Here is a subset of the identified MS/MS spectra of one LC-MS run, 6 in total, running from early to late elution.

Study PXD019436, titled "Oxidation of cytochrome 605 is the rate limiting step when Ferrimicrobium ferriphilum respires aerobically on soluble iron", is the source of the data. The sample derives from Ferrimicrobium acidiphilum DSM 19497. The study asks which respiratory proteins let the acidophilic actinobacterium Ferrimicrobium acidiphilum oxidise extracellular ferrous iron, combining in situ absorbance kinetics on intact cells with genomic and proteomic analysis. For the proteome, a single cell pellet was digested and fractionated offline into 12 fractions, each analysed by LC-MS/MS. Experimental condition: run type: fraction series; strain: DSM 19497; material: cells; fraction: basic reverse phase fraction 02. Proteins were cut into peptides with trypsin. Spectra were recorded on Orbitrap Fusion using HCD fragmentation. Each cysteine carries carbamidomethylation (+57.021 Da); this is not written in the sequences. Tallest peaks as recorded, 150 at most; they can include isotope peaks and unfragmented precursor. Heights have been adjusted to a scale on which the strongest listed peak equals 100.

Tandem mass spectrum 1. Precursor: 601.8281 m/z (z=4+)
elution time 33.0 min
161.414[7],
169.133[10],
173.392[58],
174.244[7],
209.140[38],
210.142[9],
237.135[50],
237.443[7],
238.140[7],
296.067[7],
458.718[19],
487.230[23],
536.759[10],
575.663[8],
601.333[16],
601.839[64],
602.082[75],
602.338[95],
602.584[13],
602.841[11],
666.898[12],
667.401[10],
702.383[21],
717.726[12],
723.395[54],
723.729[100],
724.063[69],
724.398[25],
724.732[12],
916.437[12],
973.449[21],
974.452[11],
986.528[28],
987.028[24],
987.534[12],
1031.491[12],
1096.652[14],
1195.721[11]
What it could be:
  HVPVAIVRPTYVVGPYDHTQR, probability 90%
Monoisotopic mass: 2403.2811 Da
Cleavages seen: 5 of 20
Observed mass: 2403.283 Da
Identified fragments:
  209.140 a2
  210.142 a2+i
  237.135 b2
  238.140 b2+i
  458.718 y7(2+)
  487.230 y8(2+)
  536.759 y9(2+)
  666.898 b12(2+)
  667.401 b12(2+)+i
  723.395 y19(3+)
  723.729 y19(3+)+i
  724.063 y19(3+)+2i
  724.398 y19(3+)+3i
  916.437 y7
  973.449 y8
  974.452 y8+i
  986.528 y17(2+)
  987.028 y17(2+)+i
  987.534 y17(2+)+2i

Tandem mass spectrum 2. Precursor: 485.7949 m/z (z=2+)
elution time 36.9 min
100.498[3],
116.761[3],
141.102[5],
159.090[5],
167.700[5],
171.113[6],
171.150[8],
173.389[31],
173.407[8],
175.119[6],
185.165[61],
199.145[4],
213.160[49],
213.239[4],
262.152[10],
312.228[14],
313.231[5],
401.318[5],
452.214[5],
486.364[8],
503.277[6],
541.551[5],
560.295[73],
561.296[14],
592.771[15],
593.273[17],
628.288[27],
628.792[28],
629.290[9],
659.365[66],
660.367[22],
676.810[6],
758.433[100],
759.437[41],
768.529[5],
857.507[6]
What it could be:
  LVVVGAWAR, probability 99%
Monoisotopic mass: 969.5760 Da
Cleavages seen: 6 of 8
Observed mass: 969.575 Da
Identified fragments:
  159.090 imm(W)
  171.150 VV-CO internal
  175.119 y1
  185.165 a2
  199.145 VV internal
  213.160 b2
  312.228 b3
  313.231 b3+i
  503.277 y4
  560.295 y5
  561.296 y5+i
  659.365 y6
  660.367 y6+i
  758.433 y7
  759.437 y7+i
  857.507 y8

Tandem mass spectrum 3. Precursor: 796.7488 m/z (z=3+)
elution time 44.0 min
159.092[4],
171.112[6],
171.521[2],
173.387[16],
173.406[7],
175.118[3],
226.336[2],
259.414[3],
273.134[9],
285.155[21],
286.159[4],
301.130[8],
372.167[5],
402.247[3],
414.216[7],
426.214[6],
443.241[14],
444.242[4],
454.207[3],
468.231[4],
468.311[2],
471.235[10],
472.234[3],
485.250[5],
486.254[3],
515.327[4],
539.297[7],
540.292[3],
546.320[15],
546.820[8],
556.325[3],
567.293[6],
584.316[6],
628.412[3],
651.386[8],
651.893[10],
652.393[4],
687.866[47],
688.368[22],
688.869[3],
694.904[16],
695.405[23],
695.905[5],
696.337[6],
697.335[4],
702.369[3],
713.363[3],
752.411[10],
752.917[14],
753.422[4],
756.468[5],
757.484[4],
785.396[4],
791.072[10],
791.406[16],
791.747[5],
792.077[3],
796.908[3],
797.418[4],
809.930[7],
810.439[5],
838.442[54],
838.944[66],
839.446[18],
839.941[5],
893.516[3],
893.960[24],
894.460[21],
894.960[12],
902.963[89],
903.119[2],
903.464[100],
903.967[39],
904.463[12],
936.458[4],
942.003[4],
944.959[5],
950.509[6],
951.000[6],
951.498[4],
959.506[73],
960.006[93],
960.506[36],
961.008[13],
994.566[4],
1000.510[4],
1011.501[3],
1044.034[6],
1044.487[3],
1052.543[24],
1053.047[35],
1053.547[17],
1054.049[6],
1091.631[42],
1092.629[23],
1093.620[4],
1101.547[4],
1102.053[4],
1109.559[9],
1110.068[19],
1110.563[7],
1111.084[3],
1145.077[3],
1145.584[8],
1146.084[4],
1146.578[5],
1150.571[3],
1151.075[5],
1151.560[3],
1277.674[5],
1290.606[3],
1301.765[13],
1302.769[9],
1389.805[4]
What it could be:
  VANWLEGDDSPLPTHQLLNLR, probability 99%
Monoisotopic mass: 2387.2234 Da
Cleavages seen: 18 of 20
Observed mass: 2387.225 Da
Identified fragments:
  159.092 imm(W)
  171.112 b2
  175.118 y1
  273.134 NW-CO internal
  285.155 b3
  286.159 b3+i
  301.130 NW internal
  372.167 ANW internal
  402.247 y3
  414.216 NWL internal
  443.241 a4
  444.242 a4+i
  454.207 b4-NH3
  471.235 b4
  485.250 ANWL internal
  486.254 ANWL internal+i
  515.327 y4
  546.320 y9(2+)
  546.820 y9(2+)+i
  556.325 a5
  567.293 b5-NH3
  584.316 b5
  628.412 y5
  651.386 y11(2+)
  651.893 y11(2+)+i
  652.393 y11(2+)+2i
  694.904 y12(2+)
  695.405 y12(2+)+i
  695.905 y12(2+)+2i
  696.337 b6-NH3
  697.335 b6-NH3+i
  713.363 b6
  752.411 y13(2+)
  752.917 y13(2+)+i
  753.422 y13(2+)+2i
  756.468 y6
  791.072 precursor-NH3(3+)
  791.406 precursor-NH3(3+)+i
  791.747 precursor-NH3(3+)+2i
  792.077 precursor-NH3(3+)+3i
  809.930 y14(2+)
  810.439 y14(2+)+i
  838.442 y15(2+)
  838.944 y15(2+)+i
  839.446 y15(2+)+2i
  839.941 y15(2+)+3i
  893.516 y7
  893.960 y16-H2O(2+)
  894.460 y16-H2O(2+)+i
  894.960 y16-H2O(2+)+2i
  902.963 y16(2+)
  903.464 y16(2+)+i
  903.967 y16(2+)+2i
  904.463 y16(2+)+3i
  950.509 y17-H2O(2+)
  959.506 y17(2+)
  960.006 y17(2+)+i
  960.506 y17(2+)+2i
  961.008 y17(2+)+3i
  994.566 y8
  1044.034 y18-NH3(2+)
  1052.543 y18(2+)
  1053.047 y18(2+)+i
  1053.547 y18(2+)+2i
  1054.049 y18(2+)+3i
  1091.631 y9
  1092.629 y9+i
  1109.559 y19(2+)
  1110.068 y19(2+)+i
  1110.563 y19(2+)+2i
  1145.077 y20(2+)
  1145.584 y20(2+)+i
  1146.084 y20(2+)+2i
  1146.578 y20(2+)+3i
  1301.765 y11
  1302.769 y11+i

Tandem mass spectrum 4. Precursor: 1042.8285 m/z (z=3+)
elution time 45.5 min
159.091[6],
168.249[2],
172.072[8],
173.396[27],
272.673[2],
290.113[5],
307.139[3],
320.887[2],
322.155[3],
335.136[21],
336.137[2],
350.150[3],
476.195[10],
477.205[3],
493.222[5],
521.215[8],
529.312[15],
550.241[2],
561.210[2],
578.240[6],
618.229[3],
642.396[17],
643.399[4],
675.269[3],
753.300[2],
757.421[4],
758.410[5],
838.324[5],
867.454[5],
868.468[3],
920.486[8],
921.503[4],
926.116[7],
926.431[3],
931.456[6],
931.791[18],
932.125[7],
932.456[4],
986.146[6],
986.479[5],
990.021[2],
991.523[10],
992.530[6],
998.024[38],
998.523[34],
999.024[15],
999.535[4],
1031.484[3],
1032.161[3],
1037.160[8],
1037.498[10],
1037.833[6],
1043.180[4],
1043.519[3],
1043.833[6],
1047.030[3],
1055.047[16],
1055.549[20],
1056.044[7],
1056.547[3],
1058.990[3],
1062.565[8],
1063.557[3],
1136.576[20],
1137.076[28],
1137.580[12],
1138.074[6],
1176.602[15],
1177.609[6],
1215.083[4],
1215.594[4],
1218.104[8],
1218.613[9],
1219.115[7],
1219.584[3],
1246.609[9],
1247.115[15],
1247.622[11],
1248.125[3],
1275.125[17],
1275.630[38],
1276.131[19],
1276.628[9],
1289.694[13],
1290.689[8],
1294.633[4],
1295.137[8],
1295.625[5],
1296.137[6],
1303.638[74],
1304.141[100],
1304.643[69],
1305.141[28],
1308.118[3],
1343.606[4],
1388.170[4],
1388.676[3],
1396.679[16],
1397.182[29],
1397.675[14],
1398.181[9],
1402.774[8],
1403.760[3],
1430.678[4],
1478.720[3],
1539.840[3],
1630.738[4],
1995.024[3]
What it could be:
  GNYWGGGYYNPTEQHLLNAAYDLPGLSR, probability 99%
Monoisotopic mass: 3125.4631 Da
Cleavages seen: 19 of 27
Observed mass: 3125.464 Da
Identified fragments:
  159.091 imm(W)
  172.072 b2
  307.139 a3
  322.155 YW-CO internal
  335.136 b3
  336.137 b3+i
  350.150 YW internal
  493.222 a4
  521.215 b4
  529.312 y5
  550.241 a5
  561.210 b5-NH3
  578.240 b5
  618.229 b6-NH3
  642.396 y6
  643.399 y6+i
  757.421 y7
  838.324 b8-NH3
  920.486 y8
  931.456 y25(3+)
  931.791 y25(3+)+i
  932.125 y25(3+)+2i
  932.456 y25(3+)+3i
  991.523 y9
  992.530 y9+i
  998.024 y18(2+)
  998.523 y18(2+)+i
  999.024 y18(2+)+2i
  999.535 y18(2+)+3i
  1037.160 precursor-NH3(3+)
  1037.498 precursor-NH3(3+)+i
  1037.833 precursor-NH3(3+)+2i
  1055.047 y19(2+)
  1055.549 y19(2+)+i
  1056.044 y19(2+)+2i
  1056.547 y19(2+)+3i
  1062.565 y10
  1136.576 y20(2+)
  1137.076 y20(2+)+i
  1137.580 y20(2+)+2i
  1138.074 y20(2+)+3i
  1176.602 y11
  1177.609 y11+i
  1218.104 y21(2+)
  1218.613 y21(2+)+i
  1219.115 y21(2+)+2i
  1246.609 y22(2+)
  1247.115 y22(2+)+i
  1247.622 y22(2+)+2i
  1248.125 y22(2+)+3i
  1275.125 y23(2+)
  1275.630 y23(2+)+i
  1276.131 y23(2+)+2i
  1276.628 y23(2+)+3i
  1289.694 y12
  1290.689 y12+i
  1294.633 y24-H2O(2+)
  1295.137 y24-NH3(2+)
  1303.638 y24(2+)
  1304.141 y24(2+)+i
  1304.643 y24(2+)+2i
  1305.141 y24(2+)+3i
  1388.170 y25-NH3(2+)
  1388.676 y25-NH3(2+)+i
  1396.679 y25(2+)
  1397.182 y25(2+)+i
  1397.675 y25(2+)+2i
  1398.181 y25(2+)+3i
  1402.774 y13
  1539.840 y14
  1995.024 y18

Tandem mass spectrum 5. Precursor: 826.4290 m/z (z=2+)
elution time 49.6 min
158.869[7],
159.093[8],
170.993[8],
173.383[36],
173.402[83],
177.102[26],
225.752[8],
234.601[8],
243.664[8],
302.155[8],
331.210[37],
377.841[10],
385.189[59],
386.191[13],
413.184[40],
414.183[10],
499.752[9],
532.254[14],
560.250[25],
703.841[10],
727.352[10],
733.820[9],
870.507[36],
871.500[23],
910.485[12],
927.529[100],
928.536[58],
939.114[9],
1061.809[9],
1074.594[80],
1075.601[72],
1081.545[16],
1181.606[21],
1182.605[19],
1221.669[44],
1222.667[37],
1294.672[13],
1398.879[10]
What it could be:
  EPGFFFGPTLIDGVR, probability 90%
Monoisotopic mass: 1650.8406 Da
Cleavages seen: 5 of 14
Observed mass: 1650.843 Da
Identified fragments:
  331.210 y3
  413.184 b4-H2O
  414.183 b4-H2O+i
  560.250 b5-H2O
  870.507 y8
  927.529 y9
  928.536 y9+i
  1074.594 y10
  1075.601 y10+i
  1221.669 y11
  1222.667 y11+i

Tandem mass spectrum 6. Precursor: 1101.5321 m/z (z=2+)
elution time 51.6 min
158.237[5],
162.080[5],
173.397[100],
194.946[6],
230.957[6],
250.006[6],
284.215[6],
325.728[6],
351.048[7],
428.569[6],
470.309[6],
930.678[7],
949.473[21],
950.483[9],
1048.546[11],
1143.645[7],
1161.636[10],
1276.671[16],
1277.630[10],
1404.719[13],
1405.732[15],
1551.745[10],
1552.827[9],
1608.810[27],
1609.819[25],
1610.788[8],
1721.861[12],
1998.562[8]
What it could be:
  MDAYLGFQDLVCTSALELR, probability 90%
Monoisotopic mass: 2201.0497 Da
Cleavages seen: 6 of 18
Observed mass: 2201.050 Da
Identified fragments:
  949.473 y8
  950.483 y8+i
  1048.546 y9
  1161.636 y10
  1276.671 y11
  1404.719 y12
  1405.732 y12+i
  1608.810 y14
  1609.819 y14+i